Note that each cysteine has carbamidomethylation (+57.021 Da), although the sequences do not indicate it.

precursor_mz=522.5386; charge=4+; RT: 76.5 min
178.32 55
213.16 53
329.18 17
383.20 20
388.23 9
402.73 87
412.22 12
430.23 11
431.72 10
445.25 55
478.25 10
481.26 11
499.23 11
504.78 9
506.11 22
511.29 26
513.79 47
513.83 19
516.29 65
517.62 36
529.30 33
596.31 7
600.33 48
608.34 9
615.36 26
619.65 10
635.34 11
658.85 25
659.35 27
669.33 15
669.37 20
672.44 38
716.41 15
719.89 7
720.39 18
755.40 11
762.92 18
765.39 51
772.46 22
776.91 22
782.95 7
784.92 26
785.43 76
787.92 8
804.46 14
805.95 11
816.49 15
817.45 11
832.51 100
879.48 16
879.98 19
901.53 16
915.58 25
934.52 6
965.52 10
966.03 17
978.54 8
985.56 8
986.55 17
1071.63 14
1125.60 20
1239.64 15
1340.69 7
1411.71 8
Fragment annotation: z4 = 478.25, z11++ = 658.85, c8 = 772.46, c15++ = 805.95, c16++ +F = 879.48, c18++ +AT = 965.52, b14-NH3++ = 720.39, z11++ isotope = 659.35, c16++ isotope = 879.98, c18++ isotope = 966.03
Leading candidate: LAELAGVTKPVVYDHFATR (0.60)
Measured neutral mass: 2086.125 Da

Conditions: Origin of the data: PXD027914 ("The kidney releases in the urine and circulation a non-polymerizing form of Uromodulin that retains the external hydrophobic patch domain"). Conditions of this sample: organism: Homo sapiens; method: Orbitrap Fusion Lumos, trypsin digest, EThcD. The protease used was trypsin. Fragmentation was done with EThcD.